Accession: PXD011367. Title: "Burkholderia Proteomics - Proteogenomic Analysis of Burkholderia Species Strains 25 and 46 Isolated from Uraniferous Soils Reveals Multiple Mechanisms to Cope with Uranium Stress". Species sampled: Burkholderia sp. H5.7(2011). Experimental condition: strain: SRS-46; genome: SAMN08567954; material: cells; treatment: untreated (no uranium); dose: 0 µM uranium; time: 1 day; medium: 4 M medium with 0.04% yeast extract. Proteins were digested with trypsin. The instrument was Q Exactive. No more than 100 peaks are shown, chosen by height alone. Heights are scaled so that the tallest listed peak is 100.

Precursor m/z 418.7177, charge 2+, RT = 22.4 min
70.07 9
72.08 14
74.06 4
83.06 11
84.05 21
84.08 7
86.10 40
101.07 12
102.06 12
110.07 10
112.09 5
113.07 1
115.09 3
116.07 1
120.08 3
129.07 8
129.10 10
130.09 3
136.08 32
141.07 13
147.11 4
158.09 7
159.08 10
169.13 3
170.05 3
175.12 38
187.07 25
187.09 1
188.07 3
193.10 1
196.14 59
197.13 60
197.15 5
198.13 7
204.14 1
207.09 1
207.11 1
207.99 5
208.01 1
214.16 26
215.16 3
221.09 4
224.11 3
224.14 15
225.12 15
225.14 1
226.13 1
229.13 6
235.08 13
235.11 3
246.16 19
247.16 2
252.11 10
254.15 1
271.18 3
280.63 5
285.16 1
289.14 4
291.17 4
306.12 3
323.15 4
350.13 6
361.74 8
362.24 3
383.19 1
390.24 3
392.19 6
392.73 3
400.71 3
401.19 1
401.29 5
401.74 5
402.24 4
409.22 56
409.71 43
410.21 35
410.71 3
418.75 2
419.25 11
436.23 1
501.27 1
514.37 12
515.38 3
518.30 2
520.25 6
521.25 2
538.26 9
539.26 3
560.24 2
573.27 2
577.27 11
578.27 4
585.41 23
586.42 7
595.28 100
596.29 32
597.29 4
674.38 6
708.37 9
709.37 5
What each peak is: y_1 +R = 175.12, y_2 +A = 246.16, y_3 +Y = 409.22, y_4 +E = 538.26, y_5 +G = 595.28, y_6 +L = 708.37, y_1-NH3 = 158.09, y_2-NH3 = 229.13, y_3-NH3 = 392.19, y_4-H2O = 520.25, y_5-H2O = 577.27, y_5-H2O^2 = 289.14, b_2-H2O = 224.14, b_2-NH3 = 225.12, b_5-H2O = 573.27, a_1 = 101.07, a_2 = 214.16, a_3 = 271.18, prec-H2O^2 = 409.71, int(GE-CO) = 159.08, int(GE) = 187.07, int(YA-CO) = 207.11, int(YA) = 235.11, int(GEY) = 350.13, imm. E-H2O = 84.05, imm. L/I = 86.10, imm. E = 102.06, imm. R-NH3 = 112.09, imm. Y = 136.08, int(GE)+i = 188.07, a_2+i = 215.16, b_2-H2O+i = 225.14, b_2-NH3+i = 226.13, y_2+i = 247.16, prec-H2O^2+i = 410.21, prec-H2O^2+2i = 410.71, y_4-H2O+i = 521.25, y_5+i = 596.29, y_5+2i = 597.29, y_6+i = 709.37
Putative IDs:
  QLGEYAR [0.99]
Mods: none
Formula: C36H57N11O12
Theoretical neutral mass: 835.4188 Da
Share of listed intensity explained: 60%
Bond coverage: 6 of 6
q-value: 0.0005
Precursor neutral mass: 835.421 Da
Order not shown by the fragments: none